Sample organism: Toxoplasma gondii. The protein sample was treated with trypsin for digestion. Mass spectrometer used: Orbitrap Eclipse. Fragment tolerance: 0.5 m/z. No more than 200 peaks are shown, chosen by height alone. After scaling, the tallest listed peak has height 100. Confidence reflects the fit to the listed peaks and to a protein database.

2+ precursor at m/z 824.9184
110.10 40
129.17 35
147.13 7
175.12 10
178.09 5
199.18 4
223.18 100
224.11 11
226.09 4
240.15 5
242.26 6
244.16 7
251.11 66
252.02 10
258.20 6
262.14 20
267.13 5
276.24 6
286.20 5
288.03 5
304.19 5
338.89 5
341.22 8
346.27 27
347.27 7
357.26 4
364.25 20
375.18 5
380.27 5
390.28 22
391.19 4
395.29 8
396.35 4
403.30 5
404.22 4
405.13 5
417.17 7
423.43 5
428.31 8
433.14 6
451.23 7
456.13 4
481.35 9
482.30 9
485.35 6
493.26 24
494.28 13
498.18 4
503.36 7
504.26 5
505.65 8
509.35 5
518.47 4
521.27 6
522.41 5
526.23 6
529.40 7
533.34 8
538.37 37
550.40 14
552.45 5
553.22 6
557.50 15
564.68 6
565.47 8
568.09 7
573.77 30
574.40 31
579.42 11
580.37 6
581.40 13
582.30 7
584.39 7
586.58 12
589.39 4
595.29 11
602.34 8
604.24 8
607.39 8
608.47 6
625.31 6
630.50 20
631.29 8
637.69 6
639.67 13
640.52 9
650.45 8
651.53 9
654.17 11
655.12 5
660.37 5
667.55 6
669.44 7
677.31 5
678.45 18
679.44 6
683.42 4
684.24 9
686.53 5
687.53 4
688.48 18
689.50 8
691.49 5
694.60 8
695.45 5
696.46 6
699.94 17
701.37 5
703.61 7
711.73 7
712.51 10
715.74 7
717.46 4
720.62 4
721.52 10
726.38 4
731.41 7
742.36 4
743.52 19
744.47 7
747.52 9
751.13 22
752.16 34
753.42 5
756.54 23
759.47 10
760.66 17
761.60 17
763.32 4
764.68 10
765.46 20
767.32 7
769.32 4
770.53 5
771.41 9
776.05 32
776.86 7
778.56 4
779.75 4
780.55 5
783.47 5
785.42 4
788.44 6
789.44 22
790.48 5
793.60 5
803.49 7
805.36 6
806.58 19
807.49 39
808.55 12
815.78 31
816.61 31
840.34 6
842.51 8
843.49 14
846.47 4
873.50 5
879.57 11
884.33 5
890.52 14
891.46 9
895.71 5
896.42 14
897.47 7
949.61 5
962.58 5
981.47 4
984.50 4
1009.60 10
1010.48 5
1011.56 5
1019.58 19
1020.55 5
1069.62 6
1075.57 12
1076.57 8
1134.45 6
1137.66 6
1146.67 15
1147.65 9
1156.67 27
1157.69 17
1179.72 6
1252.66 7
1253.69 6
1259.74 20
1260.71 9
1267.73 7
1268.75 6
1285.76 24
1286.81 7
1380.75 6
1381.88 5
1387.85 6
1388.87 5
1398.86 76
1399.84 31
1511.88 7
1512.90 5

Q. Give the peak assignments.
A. a2 at 223.18; y12 at 1398.86; b2 at 251.11; b9++ at 538.37; y1-H2O at 129.17; b13++ at 752.16; y12 isotope at 1399.84; y5 at 574.40; prec-H2O++ at 815.78; y10 at 1156.67; b3-H2O at 346.27; b4 at 493.26; y11 at 1285.76; y13++ at 756.54; y3 at 390.28; b3 at 364.25; y2 at 262.14; b5 at 630.50; b11 at 1259.74; y9 at 1019.58; y10 isotope at 1157.69; y12++ at 699.94; b10 at 1146.67; y8 at 890.52; b9 at 1075.57; b6 at 759.47; b10 isotope at 1147.65; b11 isotope at 1260.71; y8 isotope at 891.46; a5 at 602.34; b9 isotope at 1076.57; y13 at 1511.88; a6 at 731.41; y7 at 803.49; y2-H2O at 244.16; y11 isotope at 1286.81; y4 at 503.36; y1 at 147.13; y11-H2O at 1267.73; y4-H2O at 485.35; b12 at 1387.85; y12-H2O at 1380.75; b12 isotope at 1388.87; y8-NH3 at 873.50; y13 isotope at 1512.90; y12-H2O isotope at 1381.88; y9 isotope at 1020.55; y7-H2O at 785.42; y3 isotope at 391.19; b7 at 846.47

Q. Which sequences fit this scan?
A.
1) HIIEHESNDALKDK 0.99

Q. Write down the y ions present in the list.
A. y1, y2, y3, y4, y5, y7, y8, y9, y10, y11, y12 and y13.

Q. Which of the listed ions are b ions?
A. b2, b3, b4, b5, b6, b7, b9, b10, b11, b12 and b13.

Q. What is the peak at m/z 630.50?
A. m/z 630.50 is b5: the first 5 residues (HIIEH), charge 1+.

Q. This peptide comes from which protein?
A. LETM1 family protein (TGME49_288400, S8EWP8), residues 433 to 446.